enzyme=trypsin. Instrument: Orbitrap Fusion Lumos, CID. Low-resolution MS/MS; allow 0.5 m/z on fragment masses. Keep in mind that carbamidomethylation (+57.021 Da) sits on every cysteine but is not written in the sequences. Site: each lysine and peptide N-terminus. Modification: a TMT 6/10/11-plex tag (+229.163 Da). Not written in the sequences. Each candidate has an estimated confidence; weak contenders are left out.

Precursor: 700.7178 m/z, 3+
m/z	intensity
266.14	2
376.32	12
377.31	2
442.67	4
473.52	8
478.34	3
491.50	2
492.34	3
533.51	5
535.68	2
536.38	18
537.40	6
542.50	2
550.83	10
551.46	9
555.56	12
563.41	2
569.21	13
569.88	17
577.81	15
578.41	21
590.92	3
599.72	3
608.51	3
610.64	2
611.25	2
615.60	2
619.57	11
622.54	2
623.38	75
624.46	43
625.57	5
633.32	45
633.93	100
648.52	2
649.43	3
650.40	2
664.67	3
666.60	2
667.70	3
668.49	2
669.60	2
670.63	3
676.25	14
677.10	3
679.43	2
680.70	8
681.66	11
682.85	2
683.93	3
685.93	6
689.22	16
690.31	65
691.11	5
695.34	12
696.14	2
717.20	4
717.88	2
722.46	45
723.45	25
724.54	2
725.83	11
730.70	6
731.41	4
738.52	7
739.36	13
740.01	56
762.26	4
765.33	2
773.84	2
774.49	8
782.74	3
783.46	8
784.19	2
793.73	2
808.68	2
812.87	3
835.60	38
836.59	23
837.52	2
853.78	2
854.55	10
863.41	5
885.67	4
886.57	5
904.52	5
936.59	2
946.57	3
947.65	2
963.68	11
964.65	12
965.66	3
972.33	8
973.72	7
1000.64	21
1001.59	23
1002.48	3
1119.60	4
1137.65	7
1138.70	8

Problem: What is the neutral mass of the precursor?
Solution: 2099.132 Da, i.e. (m/z − 1.00728) × 3.

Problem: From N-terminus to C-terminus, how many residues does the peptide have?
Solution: 13 amino acid residues.

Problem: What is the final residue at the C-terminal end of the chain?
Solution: Lysine (K).

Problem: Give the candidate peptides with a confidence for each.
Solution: TFFLFDHQLVSCK [99%]

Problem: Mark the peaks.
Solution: {"y3": 623.38, "b9++": 690.31, "b8++": 633.32, "y4": 722.46, "y5": 835.60, "y4 13C": 723.45, "y5 13C": 836.59, "b6": 1000.64, "y2": 536.38, "b7++": 569.21, "b10++": 739.36, "y1": 376.32, "y6": 963.68, "y7++": 550.83, "b7": 1137.65, "y2 13C": 537.40, "b7-H2O": 1119.60, "b2": 478.34, "y1 13C": 377.31}